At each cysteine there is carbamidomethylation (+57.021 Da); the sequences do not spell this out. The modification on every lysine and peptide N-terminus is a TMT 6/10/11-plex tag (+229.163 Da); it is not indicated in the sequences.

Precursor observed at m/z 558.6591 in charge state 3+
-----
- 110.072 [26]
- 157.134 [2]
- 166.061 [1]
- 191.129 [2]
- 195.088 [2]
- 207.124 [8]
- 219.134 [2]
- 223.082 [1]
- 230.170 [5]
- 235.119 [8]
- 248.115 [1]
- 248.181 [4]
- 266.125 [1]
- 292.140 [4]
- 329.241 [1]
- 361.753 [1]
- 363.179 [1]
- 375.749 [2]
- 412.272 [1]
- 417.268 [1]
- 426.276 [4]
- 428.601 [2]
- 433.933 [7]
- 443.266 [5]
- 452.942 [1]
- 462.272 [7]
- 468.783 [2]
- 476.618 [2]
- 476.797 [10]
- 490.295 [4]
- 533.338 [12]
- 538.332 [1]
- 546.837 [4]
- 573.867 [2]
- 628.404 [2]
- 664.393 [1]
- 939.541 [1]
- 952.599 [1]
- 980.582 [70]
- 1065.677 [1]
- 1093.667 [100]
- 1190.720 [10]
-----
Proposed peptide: KYTELPHGAIS (0.98)
Chemical formula: C71[13C]8H126N16[15N]2O21
Error: +0.0 ppm
Share of listed intensity explained: 76%
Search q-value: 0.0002
Source protein: dCTP pyrophosphatase 1 (DCTPP1, Q9H773)
Position in protein: 140-150
Protein's organism: Homo sapiens
Neutral mass: 1672.955 Da
Fragment assignments: 110.072 [imm. H], 195.088 [internal HG], 207.124 [internal PH-CO], 219.134 [y2], 230.170 [tag ion], 235.119 [internal PH], 266.125 [internal HGA], 292.140 [internal PHG], 363.179 [internal PHGA], 375.749 [b2(2+)], 417.268 [b3-H2O(2+)], 426.276 [b3(2+)], 538.332 [b5-H2O(2+)], 664.393 [b7(2+)], 980.582 [b4], 1065.677 [a5], 1093.667 [b5], 1190.720 [b6]

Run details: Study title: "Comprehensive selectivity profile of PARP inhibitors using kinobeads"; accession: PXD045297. The biological material was derived from Homo sapiens. The sample: material: lysate mix of HEK293, K-562, HepG2 cells and placenta; method: kinobeads pull-down, TMT labelled. Digestion enzyme: trypsin.